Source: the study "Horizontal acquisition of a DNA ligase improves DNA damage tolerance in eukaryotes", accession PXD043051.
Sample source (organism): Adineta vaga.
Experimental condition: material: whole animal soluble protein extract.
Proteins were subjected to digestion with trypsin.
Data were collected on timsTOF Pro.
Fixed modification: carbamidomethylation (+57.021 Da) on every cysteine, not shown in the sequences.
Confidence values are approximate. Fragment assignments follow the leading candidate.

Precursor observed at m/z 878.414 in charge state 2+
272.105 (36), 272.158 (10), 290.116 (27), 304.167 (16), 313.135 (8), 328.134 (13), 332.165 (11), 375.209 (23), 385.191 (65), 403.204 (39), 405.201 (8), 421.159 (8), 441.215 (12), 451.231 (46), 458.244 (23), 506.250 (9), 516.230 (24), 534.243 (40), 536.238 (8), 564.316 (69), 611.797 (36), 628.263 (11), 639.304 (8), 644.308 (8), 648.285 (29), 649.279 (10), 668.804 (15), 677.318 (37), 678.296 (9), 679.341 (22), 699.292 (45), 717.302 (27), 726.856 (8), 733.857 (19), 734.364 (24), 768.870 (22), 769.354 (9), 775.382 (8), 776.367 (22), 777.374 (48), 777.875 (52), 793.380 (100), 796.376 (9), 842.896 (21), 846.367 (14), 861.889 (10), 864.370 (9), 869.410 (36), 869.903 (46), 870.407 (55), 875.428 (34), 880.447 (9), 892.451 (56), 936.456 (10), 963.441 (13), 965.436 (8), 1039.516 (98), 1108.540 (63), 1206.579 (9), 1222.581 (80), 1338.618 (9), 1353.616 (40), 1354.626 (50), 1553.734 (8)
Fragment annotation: y2 304.167, y3 451.231, y4 564.316, y5 679.341, y6 793.380, y7 892.451, y8 1039.516, y9 1108.540, y10 1222.581, y10(2+) 611.797, y11 1353.616, y11(2+) 677.318, y12(2+) 733.857, y13 1553.734, y13(2+) 777.374, y14(2+) 842.896, b3 290.116, b4 403.204, b5 534.243, b6 648.285, b7 717.302, b8 864.370, b9 963.441, y6-H2O 775.382, y6-NH3 776.367, y7-NH3 875.428, y11-NH3(2+) 668.804, y13-NH3(2+) 768.870, b3-H2O 272.105, b4-H2O 385.191, b5-H2O 516.230, b7-H2O 699.292, b8-H2O 846.367, a4 375.209, a5 506.250, p-H2O(2+) 869.410, p-NH3(2+) 869.903, int MSI 332.165, y12(2+) M+1 734.364, y13(2+) M+1 777.875, p-NH3(2+) M+1 870.407, y11 M+1 1354.626
Interpretation: AMSIMNS[Dehydrated]FVNDIFER (prob. 90%)
Formula: C77H118N20O23S2 | Explained intensity: 88% | Residues the ladder does not order: E14-R15